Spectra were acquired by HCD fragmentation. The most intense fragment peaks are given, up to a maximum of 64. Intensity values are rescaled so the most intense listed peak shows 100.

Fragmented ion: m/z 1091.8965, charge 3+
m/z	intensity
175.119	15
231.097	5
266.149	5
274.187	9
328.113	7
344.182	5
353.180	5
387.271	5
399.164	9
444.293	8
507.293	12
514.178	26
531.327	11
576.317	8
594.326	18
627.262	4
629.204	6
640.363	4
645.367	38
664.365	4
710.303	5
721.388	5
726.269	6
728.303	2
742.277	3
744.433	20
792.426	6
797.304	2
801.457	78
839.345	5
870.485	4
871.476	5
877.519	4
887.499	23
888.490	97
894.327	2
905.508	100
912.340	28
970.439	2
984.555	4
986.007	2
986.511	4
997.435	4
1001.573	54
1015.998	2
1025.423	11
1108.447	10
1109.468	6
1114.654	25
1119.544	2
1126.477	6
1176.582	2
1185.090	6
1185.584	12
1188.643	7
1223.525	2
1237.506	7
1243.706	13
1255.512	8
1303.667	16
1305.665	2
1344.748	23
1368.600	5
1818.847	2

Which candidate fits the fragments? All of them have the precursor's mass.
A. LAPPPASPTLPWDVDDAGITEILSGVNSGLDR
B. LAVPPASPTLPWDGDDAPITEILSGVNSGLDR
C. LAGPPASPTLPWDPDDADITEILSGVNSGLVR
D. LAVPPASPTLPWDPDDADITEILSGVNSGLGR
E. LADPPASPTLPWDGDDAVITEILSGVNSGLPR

Pick C, LAGPPASPTLPWDPDDADITEILSGVNSGLVR.

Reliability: 99%
Peak annotations:
175.119	y1
231.097	TE internal
266.149	PPA internal
274.187	y2
328.113	DPD internal
344.182	ITE internal
353.180	PPAS internal
387.271	y3
399.164	PWD internal
444.293	y4
507.293	b6
514.178	PDDAD internal
531.327	y5
576.317	b7-H2O
594.326	b7
627.262	PDDADI internal
645.367	y6
664.365	y13-NH3^2
726.269	PWDPDD internal
744.433	y7
792.426	b9
801.457	y8
870.485	y9-H2O
877.519	a10
887.499	b10-H2O
888.490	y9
905.508	b10
984.555	b11-H2O
986.007	y19^2
986.511	y19^2 13C
1001.573	y10
1114.654	y11
1176.582	y22-NH3^2
1185.090	y22^2
1185.584	y22^2 13C
1188.643	b12
1243.706	y12
1303.667	b13
1344.748	y13